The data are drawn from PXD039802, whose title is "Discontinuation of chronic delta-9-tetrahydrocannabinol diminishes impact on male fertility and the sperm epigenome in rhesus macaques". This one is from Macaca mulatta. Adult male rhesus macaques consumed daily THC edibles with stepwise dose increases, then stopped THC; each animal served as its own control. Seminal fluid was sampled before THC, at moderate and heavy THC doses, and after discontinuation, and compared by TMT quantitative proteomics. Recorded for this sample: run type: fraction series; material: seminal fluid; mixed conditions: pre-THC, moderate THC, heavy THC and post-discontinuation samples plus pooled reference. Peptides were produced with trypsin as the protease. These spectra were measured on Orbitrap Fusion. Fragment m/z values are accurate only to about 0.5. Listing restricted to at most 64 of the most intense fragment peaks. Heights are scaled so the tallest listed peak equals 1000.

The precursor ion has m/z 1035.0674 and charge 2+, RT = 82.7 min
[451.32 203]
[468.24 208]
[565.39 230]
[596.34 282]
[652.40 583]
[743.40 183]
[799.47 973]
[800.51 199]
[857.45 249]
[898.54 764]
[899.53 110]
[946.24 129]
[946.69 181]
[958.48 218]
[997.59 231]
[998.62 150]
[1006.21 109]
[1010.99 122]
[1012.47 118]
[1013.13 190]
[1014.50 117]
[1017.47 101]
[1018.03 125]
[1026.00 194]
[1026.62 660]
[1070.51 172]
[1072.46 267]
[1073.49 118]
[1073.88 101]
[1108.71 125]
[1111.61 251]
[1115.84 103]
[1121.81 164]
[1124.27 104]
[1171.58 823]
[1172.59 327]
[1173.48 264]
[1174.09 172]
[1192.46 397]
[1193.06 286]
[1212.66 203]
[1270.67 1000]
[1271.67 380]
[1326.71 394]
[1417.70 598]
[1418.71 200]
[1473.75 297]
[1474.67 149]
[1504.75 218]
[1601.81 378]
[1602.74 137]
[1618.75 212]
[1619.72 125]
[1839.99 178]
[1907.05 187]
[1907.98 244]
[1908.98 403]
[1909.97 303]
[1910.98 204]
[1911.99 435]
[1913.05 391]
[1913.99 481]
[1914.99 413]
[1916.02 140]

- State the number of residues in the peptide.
  12 residues in total.

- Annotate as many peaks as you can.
  b8 at 1270.67, y4 at 799.47, b7 at 1171.58, y5 at 898.54, b9 at 1417.70, y3 at 652.40, y9 at 1326.71, b8 iso1 at 1271.67, y11 at 1601.81, b7 iso1 at 1172.59, y10 at 1473.75, b2 at 596.34, b6 at 1072.46, y7 at 1111.61, b4 at 857.45, y6 at 997.59, y2 at 565.39, b5 at 958.48, b10 at 1504.75, b11 at 1618.75, b1 at 468.24, y1 at 451.32, y8 at 1212.66, b9 iso1 at 1418.71, y4 iso1 at 800.51, prec-H2O^2 at 1026.00, b3 at 743.40, y6 iso1 at 998.62, y10 iso1 at 1474.67, y11 iso1 at 1602.74, b11 iso1 at 1619.72, b6 iso1 at 1073.49, y5 iso1 at 899.53

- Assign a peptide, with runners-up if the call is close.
  (+304.21)-YQFNTNVVFSNK(+304.21), probability 99%

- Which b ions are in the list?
  b1, b2, b3, b4, b5, b6, b7, b8, b9, b10 and b11.

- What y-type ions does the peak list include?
  y1, y2, y3, y4, y5, y6, y7, y8, y9, y10 and y11.

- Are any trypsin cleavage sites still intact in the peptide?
  No, none.

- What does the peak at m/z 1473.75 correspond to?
  The peak at m/z 1473.75 is the ion y10, which here means the last 10 residues (FNTNVVFSNK), charge 1+.